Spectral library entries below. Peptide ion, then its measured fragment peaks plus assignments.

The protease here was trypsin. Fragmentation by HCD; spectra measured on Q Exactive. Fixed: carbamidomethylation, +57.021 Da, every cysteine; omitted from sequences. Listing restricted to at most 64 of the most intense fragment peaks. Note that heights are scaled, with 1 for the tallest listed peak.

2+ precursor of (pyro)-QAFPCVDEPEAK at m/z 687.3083
101.071  0.04 (immonium Q)
102.055  0.10 (immonium E)
103.055  0.04
110.071  0.07
115.087  0.19
120.081  1.00 (immonium F)
129.102  0.25 (y(1)-H2O)
130.065  0.03
130.086  0.13 (y(1)-NH3)
133.043  0.06 (immonium C(cam))
136.076  0.21
141.102  0.04
143.118  0.04
147.113  0.21 (y(1))
155.081  0.03 (a(2))
159.091  0.06
167.081  0.10
169.097  0.04
169.134  0.03
171.113  0.03
171.149  0.05
173.128  0.04
175.119  0.09
183.149  0.03
185.129  0.03
185.165  0.03
187.108  0.03
199.108  0.03 (int. EP-CO)
199.144  0.03
200.139  0.06 (y(2)-H2O)
201.123  0.11 (y(2)-NH3)
202.082  0.03
215.139  0.03
217.082  0.03
218.150  0.35 (y(2))
227.102  0.09 (int. EP)
228.134  0.04
229.118  0.04
230.096  0.22 (int. PC-CO)
232.111  0.06
258.090  0.42 (int. PC)
262.152  0.03
266.150  0.06
284.138  0.04
298.139  0.09 (int. PEA)
329.164  0.04
329.182  0.03 (y(3)-H2O)
357.159  0.10 (int. PCV)
375.134  0.04 (int. CVD)
444.245  0.43 (y(4))
472.185  0.13 (int. PCVD)
474.210  0.03 (y(8)++)
522.737  0.57 (y(9)++)
555.277  0.09 (y(5)-H2O)
564.349  0.05
573.287  0.10 (y(5))
601.228  0.09 (int. PCVDE)
677.433  0.05
717.353  0.08
787.382  0.20 (y(7))
790.517  0.06
872.509  0.04
947.412  0.18 (y(8))
1044.466  0.10 (y(9))
Confidence in the match: 0.99

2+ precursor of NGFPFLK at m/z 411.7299
69.071  0.03
70.029  0.08
70.066  0.26 (immonium P)
72.081  0.25
84.045  0.01
84.081  0.15 (immonium K-NH3)
85.040  0.04
86.097  0.62 (immonium L/I)
87.056  0.41 (a(1))
88.040  0.17
91.968  0.01
91.971  0.03
98.024  0.03
99.056  0.03
101.071  0.03
104.053  0.04
110.024  0.04
118.086  0.21
120.081  1.00 (immonium F)
123.117  0.03
126.066  0.03
127.050  0.11
127.087  0.08
129.102  0.20 (y(1)-H2O)
130.086  0.14 (y(1)-NH3)
136.076  0.03
143.094  0.01
143.118  0.03
144.077  0.15 (a(2))
147.113  0.29 (y(1))
159.092  0.02
172.072  0.25 (b(2))
175.090  0.04
177.102  0.05
184.133  0.01
202.107  0.04
203.085  0.03
214.097  0.01
215.081  0.19
217.133  0.19 (int. FP-CO)
233.164  0.07
242.186  0.04 (y(2)-H2O)
243.076  0.03
244.129  0.01
245.128  0.38 (int. FP)
252.662  0.17 (y(4)++)
257.092  0.34
260.103  0.08
260.197  0.28 (y(2))
261.156  0.03
274.118  0.13
285.087  0.11
301.129  0.03 (b(3)-H2O)
302.113  0.04 (b(3)-NH3)
319.140  0.07 (b(3))
340.129  0.03
358.212  0.10 (int. PFL)
376.222  0.01
394.703  0.04
407.265  0.10 (y(3))
459.203  0.02
504.318  0.52 (y(4))
651.389  0.01 (y(5))
708.404  0.03 (y(6))
Confidence in the match: 0.99

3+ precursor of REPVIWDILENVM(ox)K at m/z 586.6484
121.084  0.14
129.102  0.46 (y(1)-H2O)
130.050  0.12
130.065  0.37
130.086  0.25 (y(1)-NH3)
132.081  0.14
136.076  0.49
143.118  0.13
147.076  0.11
147.113  0.34 (y(1))
157.133  0.15
159.091  0.95 (immonium W)
170.060  0.12
173.128  0.28
175.119  0.36
183.113  0.12
185.165  0.13
187.071  0.15
187.086  0.21
187.144  0.17
197.128  0.18
199.180  0.19
201.123  0.33
215.139  0.25
228.134  0.14
229.118  0.12
233.164  0.28
243.134  0.34
244.092  0.11
254.149  0.14
261.158  0.11
285.087  0.39
286.151  0.16 (b(2))
294.147  0.37 (y(2))
302.113  0.26
342.203  0.12 (int. DIL)
357.175  0.17 (int. LEN)
365.182  0.29
383.191  0.17
393.216  0.12 (y(3))
443.261  0.13 (y(4)-CH4SO)
454.277  0.28 (a(4))
461.246  0.14
482.272  0.72 (b(4))
507.259  0.14 (y(4))
510.257  0.11
567.361  0.49 (a(5))
572.305  0.21 (y(5)-CH4SO)
595.355  1.00 (b(5))
628.315  0.25
631.321  0.11
636.301  0.27 (y(5))
645.366  0.15
685.389  0.29 (y(6)-CH4SO)
749.384  0.29 (y(6))
759.356  0.26
781.433  0.11 (b(6))
862.468  0.12 (y(7))
896.462  0.99 (b(7))
906.422  0.25
913.496  0.12 (y(8)-CH4SO)
977.490  0.11 (y(8))
1009.541  0.17 (b(8))
1019.504  0.18
Confidence in the match: 0.99